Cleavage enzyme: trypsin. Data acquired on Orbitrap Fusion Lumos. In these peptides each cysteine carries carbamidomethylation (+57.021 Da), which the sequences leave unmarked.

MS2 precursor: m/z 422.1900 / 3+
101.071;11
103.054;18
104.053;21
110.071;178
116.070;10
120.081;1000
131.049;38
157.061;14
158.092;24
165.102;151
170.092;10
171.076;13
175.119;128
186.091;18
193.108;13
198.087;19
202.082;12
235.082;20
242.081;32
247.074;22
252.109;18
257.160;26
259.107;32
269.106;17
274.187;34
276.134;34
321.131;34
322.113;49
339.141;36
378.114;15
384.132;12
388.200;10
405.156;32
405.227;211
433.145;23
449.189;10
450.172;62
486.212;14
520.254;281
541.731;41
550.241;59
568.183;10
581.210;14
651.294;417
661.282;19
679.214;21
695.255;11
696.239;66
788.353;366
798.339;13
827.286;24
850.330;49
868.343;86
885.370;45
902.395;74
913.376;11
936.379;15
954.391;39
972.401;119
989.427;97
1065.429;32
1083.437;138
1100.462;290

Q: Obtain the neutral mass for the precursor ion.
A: Applying (m/z − 1.00728) × 3 yields 1263.548 Da.

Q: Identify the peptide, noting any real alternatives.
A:
#1 FQSNHMDMVR (prob. 99%)

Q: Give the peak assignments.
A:
y1: 175.119
y2: 274.187
y3: 405.227
y4: 520.254
y5: 651.294
y6: 788.353
y7: 902.395
y8: 989.427
b2: 276.134
y1-NH3: 158.092
y2-NH3: 257.160
y3-NH3: 388.200
y7-NH3: 885.370
y8-NH3: 972.401
y8-H2O 2+: 486.212
y9-NH3: 1100.462
y9-H2O 2+: 550.241
b2-NH3: 259.107
int SN: 202.082
int MD: 247.074
int NH: 252.109
int HM: 269.106
int SNH-H2O: 321.131
int SNH: 339.141
int MDM: 378.114
int HMD: 384.132
Q immonium: 101.071
M immonium: 104.053
H immonium: 110.071
F immonium: 120.081

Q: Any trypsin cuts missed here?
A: It has none.

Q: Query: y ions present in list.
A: y1, y2, y3, y4, y5, y6, y7 and y8.